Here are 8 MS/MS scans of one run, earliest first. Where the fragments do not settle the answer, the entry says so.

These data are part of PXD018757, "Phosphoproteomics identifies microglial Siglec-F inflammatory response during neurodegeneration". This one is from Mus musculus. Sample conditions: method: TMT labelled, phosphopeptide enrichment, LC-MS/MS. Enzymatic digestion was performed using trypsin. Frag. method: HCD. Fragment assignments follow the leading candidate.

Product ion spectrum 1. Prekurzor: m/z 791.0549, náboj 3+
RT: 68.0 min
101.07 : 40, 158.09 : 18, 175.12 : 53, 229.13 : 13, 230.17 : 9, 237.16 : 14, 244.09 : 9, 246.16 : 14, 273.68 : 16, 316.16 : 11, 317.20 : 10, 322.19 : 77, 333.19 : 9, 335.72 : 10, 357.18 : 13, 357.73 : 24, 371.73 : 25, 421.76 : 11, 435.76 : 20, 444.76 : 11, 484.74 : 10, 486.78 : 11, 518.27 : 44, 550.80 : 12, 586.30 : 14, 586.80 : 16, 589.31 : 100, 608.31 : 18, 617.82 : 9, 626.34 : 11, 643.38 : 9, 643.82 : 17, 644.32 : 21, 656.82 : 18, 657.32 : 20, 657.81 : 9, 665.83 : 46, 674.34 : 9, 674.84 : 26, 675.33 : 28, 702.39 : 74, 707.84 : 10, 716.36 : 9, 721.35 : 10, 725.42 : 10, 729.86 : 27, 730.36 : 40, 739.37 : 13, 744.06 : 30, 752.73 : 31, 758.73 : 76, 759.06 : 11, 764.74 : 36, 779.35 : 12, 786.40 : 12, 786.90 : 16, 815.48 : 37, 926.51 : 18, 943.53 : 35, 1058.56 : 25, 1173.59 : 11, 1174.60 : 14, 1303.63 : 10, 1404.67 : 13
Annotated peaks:
m/z 589.31: y6
m/z 322.19: b4-H3PO4++
m/z 702.39: y7
m/z 175.12: y1
m/z 665.83: b10-H3PO4++
m/z 518.27: y5
m/z 101.07: imm. Q
m/z 730.36: b11-H3PO4++ 13C
m/z 815.48: y8
m/z 943.53: y9
m/z 729.86: b11-H3PO4++
m/z 371.73: b5-H3PO4++
m/z 1058.56: y10
m/z 435.76: b6-H3PO4++
m/z 608.31: b9-H3PO4++
m/z 926.51: y9-NH3
m/z 158.09: y1-NH3
m/z 786.90: b12-H3PO4++ 13C
m/z 1174.60: y11 13C
m/z 246.16: y2
m/z 237.16: b2++
m/z 229.13: y2-NH3
m/z 357.18: internal DQL
m/z 550.80: b8-H3PO4++
m/z 786.40: b12-H3PO4++
m/z 1173.59: y11
m/z 316.16: y3-NH3
m/z 484.74: b6++
m/z 317.20: b1
m/z 244.09: internal DQ
m/z 333.19: y3
m/z 230.17: intact tag
m/z 643.38: b4-H3PO4
Candidate: (tmt)-SRTS(ph)VQTEDDQLIAGQSAR - 0.80; else (tmt)-SRT(ph)SVQTEDDQLIAGQSAR - 0.20

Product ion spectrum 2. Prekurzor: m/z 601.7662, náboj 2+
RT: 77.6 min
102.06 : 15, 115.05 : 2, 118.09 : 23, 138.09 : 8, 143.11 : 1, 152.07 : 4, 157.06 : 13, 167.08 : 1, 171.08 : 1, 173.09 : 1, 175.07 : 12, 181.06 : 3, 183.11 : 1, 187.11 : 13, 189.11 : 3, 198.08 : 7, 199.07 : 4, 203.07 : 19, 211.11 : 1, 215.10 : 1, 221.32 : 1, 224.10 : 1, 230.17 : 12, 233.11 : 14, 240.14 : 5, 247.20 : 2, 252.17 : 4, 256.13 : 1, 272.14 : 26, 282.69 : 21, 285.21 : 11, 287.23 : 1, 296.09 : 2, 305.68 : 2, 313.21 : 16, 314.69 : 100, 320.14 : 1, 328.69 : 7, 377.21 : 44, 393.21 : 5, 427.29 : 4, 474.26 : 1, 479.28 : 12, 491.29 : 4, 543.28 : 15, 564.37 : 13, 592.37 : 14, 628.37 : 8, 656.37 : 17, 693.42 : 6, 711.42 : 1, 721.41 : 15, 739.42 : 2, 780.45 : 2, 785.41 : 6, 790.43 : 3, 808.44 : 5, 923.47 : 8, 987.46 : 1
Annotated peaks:
m/z 377.21: b1
m/z 118.09: y1
m/z 656.37: b4-H3PO4
m/z 102.06: imm. E
m/z 543.28: b3-H3PO4
m/z 233.11: y2
m/z 230.17: intact tag
m/z 785.41: b5-H3PO4
m/z 215.10: y2-H2O
m/z 987.46: b7-H3PO4
m/z 474.26: b2
m/z 320.14: y3
Candidate: (tmt)-M(ox)PS(ph)IESDV - 0.99
Calculated mass: 1201.5141 Da
Intensity explained: 27%
Backbone bonds with an ion: 5 of 7
Protein: Glutamate receptor ionotropic, NMDA 2A (Grin2a, P35436)
Residues: 1457-1464

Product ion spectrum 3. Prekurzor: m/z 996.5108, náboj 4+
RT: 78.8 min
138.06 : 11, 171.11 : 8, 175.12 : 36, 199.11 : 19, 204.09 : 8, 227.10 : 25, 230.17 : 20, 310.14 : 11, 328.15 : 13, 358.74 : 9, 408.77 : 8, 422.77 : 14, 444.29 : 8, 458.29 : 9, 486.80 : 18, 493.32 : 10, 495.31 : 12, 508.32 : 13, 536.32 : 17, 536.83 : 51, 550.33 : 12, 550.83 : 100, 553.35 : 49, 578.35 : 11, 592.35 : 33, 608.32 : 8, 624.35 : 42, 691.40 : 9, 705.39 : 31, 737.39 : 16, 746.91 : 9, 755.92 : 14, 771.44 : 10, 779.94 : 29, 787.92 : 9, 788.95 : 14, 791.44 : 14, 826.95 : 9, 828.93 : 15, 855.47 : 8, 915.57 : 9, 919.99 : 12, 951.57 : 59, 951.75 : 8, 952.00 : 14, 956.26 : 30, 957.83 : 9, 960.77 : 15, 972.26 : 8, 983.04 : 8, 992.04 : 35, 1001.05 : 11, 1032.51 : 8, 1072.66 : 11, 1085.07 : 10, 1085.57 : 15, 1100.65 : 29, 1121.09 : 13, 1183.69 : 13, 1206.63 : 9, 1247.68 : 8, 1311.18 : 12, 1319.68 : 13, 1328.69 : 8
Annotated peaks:
m/z 550.83: b6++
m/z 951.57: y9
m/z 553.35: y5
m/z 624.35: b7++
m/z 175.12: y1
m/z 992.04: y19-H3PO4++
m/z 1100.65: b6
m/z 779.94: y15-H3PO4++
m/z 227.10: internal PE
m/z 230.17: intact tag
m/z 199.11: internal PT
m/z 486.80: b5++
m/z 536.32: y5-NH3
m/z 737.39: b9++
m/z 828.93: y15++
m/z 1085.57: y21-H3PO4++ 13C
m/z 952.00: b14++
m/z 422.77: b3++
m/z 328.15: internal PET
m/z 1319.68: y26-H3PO4++
m/z 1183.69: b7-CH4SO
m/z 1072.66: a6
m/z 310.14: internal PET-H2O
m/z 1085.07: y21-H3PO4++
m/z 458.29: b4++
m/z 915.57: b4
m/z 358.74: b2++
m/z 1206.63: y24-H3PO4++
m/z 787.92: b10++
m/z 1032.51: y19-NH3++
m/z 1247.68: b7
m/z 171.11: internal PT-CO
Candidate: (tmt)-K(tmt)EQAGQM(ox)PETAAGEPTPEPPRTSS(ph)PTSLPPLAR - 0.70; else (tmt)-K(tmt)EQAGQM(ox)PETAAGEPTPEPPRTS(ph)SPTSLPPLAR - 0.10; else (tmt)-K(tmt)EQAGQM(ox)PETAAGEPTPEPPRT(ph)SSPTSLPPLAR - 0.05
Protein: Eukaryotic translation initiation factor 4 gamma 3 (Eif4g3, Q80XI3)
Residues: 244-276

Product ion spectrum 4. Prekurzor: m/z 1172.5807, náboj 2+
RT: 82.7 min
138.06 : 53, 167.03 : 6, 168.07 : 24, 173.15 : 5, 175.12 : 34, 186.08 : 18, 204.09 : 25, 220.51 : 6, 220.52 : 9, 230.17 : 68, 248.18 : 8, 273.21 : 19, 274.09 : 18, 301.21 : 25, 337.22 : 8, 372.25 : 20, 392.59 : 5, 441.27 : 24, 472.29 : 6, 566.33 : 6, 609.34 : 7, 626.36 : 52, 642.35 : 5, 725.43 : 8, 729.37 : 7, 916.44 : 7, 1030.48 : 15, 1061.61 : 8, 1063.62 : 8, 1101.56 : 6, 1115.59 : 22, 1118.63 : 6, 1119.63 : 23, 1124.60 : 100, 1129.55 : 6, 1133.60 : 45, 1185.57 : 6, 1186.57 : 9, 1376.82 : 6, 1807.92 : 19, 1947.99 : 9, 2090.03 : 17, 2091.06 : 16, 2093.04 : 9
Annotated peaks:
m/z 230.17: intact tag
m/z 626.36: y6
m/z 175.12: y1
m/z 301.21: b1
m/z 441.27: b3-H3PO4
m/z 372.25: b2
m/z 273.21: a1
m/z 1061.61: y11
m/z 725.43: y7
m/z 729.37: b7-H3PO4
m/z 609.34: y6-NH3
m/z 472.29: y4
m/z 1185.57: b12-H3PO4
m/z 1118.63: y12
Candidate: (tmt)-AAS(ph)GGSSGENVGPPAAVPGPLSR - 0.80; else (tmt)-AASGGS(ph)SGENVGPPAAVPGPLSR - 0.10; else (tmt)-AASGGSS(ph)GENVGPPAAVPGPLSR - 0.10

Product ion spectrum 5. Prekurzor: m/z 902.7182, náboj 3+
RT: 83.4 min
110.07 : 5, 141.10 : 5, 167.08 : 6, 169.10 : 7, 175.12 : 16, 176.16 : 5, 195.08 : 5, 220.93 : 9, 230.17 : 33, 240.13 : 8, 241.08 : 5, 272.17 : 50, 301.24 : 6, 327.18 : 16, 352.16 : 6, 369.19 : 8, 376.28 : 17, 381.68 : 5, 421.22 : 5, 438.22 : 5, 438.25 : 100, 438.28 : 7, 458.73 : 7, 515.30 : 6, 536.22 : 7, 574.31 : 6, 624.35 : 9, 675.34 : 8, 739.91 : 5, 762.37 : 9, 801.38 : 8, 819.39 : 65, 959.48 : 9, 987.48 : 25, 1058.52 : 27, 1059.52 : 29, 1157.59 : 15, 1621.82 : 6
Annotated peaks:
m/z 438.25: y4-H3PO4
m/z 819.39: b6
m/z 272.17: y2
m/z 230.17: intact tag
m/z 1059.52: b9 13C
m/z 1058.52: b9
m/z 987.48: b8
m/z 175.12: y1
m/z 1157.59: b10
m/z 959.48: a8
m/z 624.35: y6-H3PO4
m/z 762.37: b5
m/z 675.34: b4
m/z 240.13: internal PAA
m/z 801.38: b6-H2O
m/z 536.22: y4
m/z 169.10: internal PA
m/z 515.30: b3
m/z 301.24: a1
m/z 141.10: internal PA-CO
Candidate: (tmt)-VGEC(cam)SGPAAVNNSS(ph)DTESVPS(ph)PR - 0.40; else (tmt)-VGEC(cam)SGPAAVNNSSDT(ph)ESVPS(ph)PR - 0.30; else (tmt)-VGEC(cam)SGPAAVNNS(ph)SDTESVPS(ph)PR - 0.25
Protein: Nuclear receptor corepressor 2 (Ncor2, Q9WU42)
Residues: 730-752

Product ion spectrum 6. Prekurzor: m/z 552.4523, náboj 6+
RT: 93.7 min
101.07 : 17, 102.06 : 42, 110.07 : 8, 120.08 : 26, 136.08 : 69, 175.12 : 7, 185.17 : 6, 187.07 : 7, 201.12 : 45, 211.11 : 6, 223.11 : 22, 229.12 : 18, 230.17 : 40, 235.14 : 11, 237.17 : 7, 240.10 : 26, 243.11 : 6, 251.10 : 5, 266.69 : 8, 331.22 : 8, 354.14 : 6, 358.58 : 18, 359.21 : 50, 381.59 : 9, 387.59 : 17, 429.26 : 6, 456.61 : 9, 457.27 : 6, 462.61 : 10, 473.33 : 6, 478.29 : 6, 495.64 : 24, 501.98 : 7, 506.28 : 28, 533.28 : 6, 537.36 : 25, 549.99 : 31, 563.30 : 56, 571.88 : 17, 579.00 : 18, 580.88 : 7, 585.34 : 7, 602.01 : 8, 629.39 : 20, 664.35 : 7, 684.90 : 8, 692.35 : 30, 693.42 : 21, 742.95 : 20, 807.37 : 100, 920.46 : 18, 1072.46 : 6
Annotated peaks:
m/z 807.37: b5
m/z 136.08: imm. Y
m/z 563.30: b3
m/z 359.21: b1
m/z 201.12: internal DL-CO
m/z 102.06: imm. E
m/z 230.17: intact tag
m/z 692.35: b4
m/z 506.28: b2
m/z 120.08: imm. F
m/z 537.36: y5++
m/z 223.11: internal SY-CO
m/z 693.42: y8-H3PO4++
m/z 742.95: y9-H3PO4++
m/z 629.39: y7-H3PO4++
m/z 358.58: y5+++
m/z 229.12: internal DL
m/z 920.46: b6
m/z 571.88: y6-H3PO4++
m/z 101.07: imm. Q
m/z 266.69: y2++
m/z 331.22: a1
m/z 664.35: a4
m/z 187.07: internal GE
m/z 175.12: y1
m/z 478.29: a2
m/z 243.11: internal QN
m/z 251.10: internal SY
Candidate: (tmt)-EFGEDLVEQNSSYVQDS(ph)PSK(tmt)K(tmt)R - 0.98
Calculated mass: 3308.6535 Da
Intensity explained: 74%
Backbone bonds with an ion: 9 of 21
Protein: mRNA cap guanine-N(7) methyltransferase (Rnmt, Q9D0L8)
Residues: 48-69

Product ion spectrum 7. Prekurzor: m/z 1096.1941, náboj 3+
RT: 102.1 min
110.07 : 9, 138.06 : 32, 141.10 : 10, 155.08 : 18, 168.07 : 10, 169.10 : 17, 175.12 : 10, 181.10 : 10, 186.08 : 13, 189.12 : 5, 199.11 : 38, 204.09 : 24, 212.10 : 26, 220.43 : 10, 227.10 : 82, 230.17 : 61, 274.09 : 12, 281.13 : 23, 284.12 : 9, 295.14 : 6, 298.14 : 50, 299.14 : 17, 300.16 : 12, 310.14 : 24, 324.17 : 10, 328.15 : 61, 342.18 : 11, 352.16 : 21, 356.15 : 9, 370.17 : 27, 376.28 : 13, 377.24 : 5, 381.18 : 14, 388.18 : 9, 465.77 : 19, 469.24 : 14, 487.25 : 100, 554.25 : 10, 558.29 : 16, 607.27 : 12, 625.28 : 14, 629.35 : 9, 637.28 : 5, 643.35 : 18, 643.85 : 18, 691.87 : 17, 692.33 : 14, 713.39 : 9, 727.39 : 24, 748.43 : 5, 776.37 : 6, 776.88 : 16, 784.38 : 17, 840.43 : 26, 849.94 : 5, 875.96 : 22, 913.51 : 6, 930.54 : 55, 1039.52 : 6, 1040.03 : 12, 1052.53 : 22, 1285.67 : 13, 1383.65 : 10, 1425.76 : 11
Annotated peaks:
m/z 487.25: y6
m/z 230.17: intact tag
m/z 328.15: internal PET
m/z 930.54: b6-H3PO4
m/z 298.14: internal EPA
m/z 370.17: internal PGGSA
m/z 212.10: internal PGG
m/z 840.43: b13-H3PO4++
m/z 727.39: b11-H3PO4++
m/z 310.14: internal PET-H2O
m/z 875.96: b14-H3PO4++
m/z 465.77: b6-H3PO4++
m/z 643.85: b9-H3PO4++ 13C
m/z 643.35: b9-H3PO4++
m/z 784.38: y9
m/z 299.14: internal PGGS
m/z 691.87: b10-H3PO4++
m/z 558.29: y7
m/z 469.24: y6-H2O
m/z 692.33: b9++
m/z 625.28: internal PEAPET
m/z 1285.67: b9-H3PO4
m/z 1040.03: b17-H3PO4++ 13C
m/z 1383.65: b9
m/z 554.25: internal PETPE
m/z 356.15: internal PEE
m/z 776.37: b11++
m/z 1039.52: b17-H3PO4++
m/z 377.24: b1
m/z 189.12: y2
m/z 748.43: b4
Candidate: (tmt)-FQSRLS(ph)PEEPAPEAPETPETPEAPGGSAV - 0.90
Calculated mass: 3285.5281 Da
Intensity explained: 58%
Backbone bonds with an ion: 8 of 28
Protein: TSC22 domain family protein 3 (Tsc22d3, Q9Z2S7)
Residues: 109-137

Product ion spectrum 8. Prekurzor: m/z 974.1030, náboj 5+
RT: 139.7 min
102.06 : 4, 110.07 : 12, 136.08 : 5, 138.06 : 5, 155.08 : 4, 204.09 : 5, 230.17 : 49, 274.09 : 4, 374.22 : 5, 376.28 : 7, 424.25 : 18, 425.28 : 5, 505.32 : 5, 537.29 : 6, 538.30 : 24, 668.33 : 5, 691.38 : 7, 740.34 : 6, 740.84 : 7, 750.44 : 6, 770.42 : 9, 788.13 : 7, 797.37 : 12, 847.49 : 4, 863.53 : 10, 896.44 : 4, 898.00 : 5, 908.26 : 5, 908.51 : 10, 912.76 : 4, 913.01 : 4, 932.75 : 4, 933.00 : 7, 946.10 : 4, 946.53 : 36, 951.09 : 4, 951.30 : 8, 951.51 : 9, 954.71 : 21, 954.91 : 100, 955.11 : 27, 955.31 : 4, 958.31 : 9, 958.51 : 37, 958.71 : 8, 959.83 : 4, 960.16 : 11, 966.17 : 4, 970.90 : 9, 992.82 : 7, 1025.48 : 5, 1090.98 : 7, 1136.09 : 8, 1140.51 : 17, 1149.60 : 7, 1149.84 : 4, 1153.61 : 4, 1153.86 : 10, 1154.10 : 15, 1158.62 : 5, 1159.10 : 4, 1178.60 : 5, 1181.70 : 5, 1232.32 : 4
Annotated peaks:
m/z 230.17: intact tag
m/z 946.53: y15++
m/z 538.30: y7++
m/z 424.25: y5++
m/z 1140.51: b8
m/z 797.37: b5
m/z 110.07: imm. H
m/z 863.53: y19+++
m/z 770.42: y11++
m/z 376.28: y1
m/z 740.84: b11-H3PO4++ 13C
m/z 1090.98: b17-H3PO4++
m/z 691.38: y4
m/z 788.13: y17+++
m/z 750.44: y16+++
m/z 537.29: b3
m/z 740.34: b11-H3PO4++
m/z 1025.48: b7
m/z 505.32: y2
m/z 374.22: b2
m/z 136.08: imm. Y
m/z 668.33: b4
m/z 898.00: y14++
m/z 1181.70: y17++
m/z 102.06: imm. E
m/z 847.49: y5
m/z 896.44: b6
Candidate: (tmt)-GSYMEVEDNRS(ph)QVETEDLILK(tmt)PGVVHVIDIDRGEEK(tmt) - 0.85; else (tmt)-GSYMEVEDNRSQVET(ph)EDLILK(tmt)PGVVHVIDIDRGEEK(tmt) - 0.10
Calculated mass: 4865.4767 Da
Intensity explained: 42%
Backbone bonds with an ion: 18 of 35
Protein: Aquaporin-4 (Aqp4, P55088)
Residues: 275-310